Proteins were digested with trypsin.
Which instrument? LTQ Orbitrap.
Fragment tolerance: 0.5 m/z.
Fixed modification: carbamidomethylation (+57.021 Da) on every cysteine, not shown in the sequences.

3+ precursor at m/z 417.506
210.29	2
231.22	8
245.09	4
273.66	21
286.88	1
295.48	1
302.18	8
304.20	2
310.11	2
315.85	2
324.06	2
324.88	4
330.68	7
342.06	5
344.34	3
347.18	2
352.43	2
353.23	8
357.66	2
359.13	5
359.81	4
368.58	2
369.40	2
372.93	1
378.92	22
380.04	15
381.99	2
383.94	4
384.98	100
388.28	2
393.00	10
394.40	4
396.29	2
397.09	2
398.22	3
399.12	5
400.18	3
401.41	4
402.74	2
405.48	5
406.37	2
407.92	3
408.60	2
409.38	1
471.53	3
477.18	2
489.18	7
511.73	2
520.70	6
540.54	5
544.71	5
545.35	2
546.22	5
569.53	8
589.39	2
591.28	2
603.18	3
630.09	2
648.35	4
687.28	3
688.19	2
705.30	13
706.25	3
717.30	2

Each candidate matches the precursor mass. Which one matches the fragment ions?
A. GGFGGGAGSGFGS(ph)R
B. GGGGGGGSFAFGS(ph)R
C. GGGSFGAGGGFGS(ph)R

Pick C, GGGSFGAGGGFGS(ph)R. Matches (b and y ions) = 9 for A, 8 for B and 15 for C.

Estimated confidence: strong
Assigned peaks:
384.98 → prec-H3PO4+++
273.66 → y4++
705.30 → b10+
546.22 → y4+
399.12 → y3+
359.13 → y7++
342.06 → y2+
648.35 → b9+
706.25 → b10+ 13C
603.18 → y5+
717.30 → y7+
591.28 → b8+